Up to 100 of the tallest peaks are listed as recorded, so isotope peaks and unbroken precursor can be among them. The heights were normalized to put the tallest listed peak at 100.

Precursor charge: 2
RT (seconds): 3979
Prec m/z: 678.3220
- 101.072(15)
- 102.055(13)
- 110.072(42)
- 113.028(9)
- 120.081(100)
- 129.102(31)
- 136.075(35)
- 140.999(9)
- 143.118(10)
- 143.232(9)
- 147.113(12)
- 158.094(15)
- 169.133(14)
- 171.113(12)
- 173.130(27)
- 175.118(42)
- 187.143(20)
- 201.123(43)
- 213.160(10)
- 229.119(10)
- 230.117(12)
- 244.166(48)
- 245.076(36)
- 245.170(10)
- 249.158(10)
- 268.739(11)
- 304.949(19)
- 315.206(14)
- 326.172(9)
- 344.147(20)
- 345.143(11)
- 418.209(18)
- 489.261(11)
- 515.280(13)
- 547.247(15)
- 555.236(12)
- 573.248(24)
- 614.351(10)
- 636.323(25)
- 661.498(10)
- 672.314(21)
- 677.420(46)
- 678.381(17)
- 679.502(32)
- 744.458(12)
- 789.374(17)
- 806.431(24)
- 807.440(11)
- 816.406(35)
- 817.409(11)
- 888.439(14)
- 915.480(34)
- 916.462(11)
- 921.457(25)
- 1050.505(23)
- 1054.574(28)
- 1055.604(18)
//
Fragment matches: 175.118 -> y1 +R | 489.261 -> y4 +AGW | 636.323 -> y5 +F | 806.431 -> y7 +GL | 921.457 -> y8 +D | 1050.505 -> y9 +E | 158.094 -> y1-NH3 | 102.055 -> imm(E) | 120.081 -> imm(F) | 807.440 -> y7 iso1
Putative IDs:
1. TGFEDGLFAGWR	0.99
Mods: none; Intensity explained: 24%; Cleavages seen: 6 of 11; From protein: 3-isopropylmalate dehydratase small subunit (leuD, P9WK95); Protein's organism: Mycobacterium tuberculosis; Neutral mass: 1354.629 Da
Further peaks fit a co-eluting peptide: VTQDEVVDEVVSDVAEAPK, charge 3, m/z 677.00; its peaks: 147.113 -> y1 | 201.123 -> b2 | 244.166 -> y2 | 515.280 -> y5 | 573.248 -> b5 | 614.351 -> y6 | 816.406 -> y8 | 915.480 -> y9

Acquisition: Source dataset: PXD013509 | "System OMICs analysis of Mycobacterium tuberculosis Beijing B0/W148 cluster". The biological material was derived from Mycobacterium tuberculosis. Proteogenomic and multi-omics characterisation of Mycobacterium tuberculosis strain RUS_B0, a representative of the Beijing B0/W148 cluster, compared with reference strain H37Rv. Label-free proteomics of cultured cells was combined with genome and RNA-seq data to find expression differences, correct gene start sites and identify new genes; the H37Rv proteome came from a separate dataset. Conditions of this sample: material: cells; medium: Middlebrook 7H9 with OADC; extract: whole-cell lysate, in-gel trypsin digest. The proteins had been digested by trypsin. Data acquired on Q Exactive.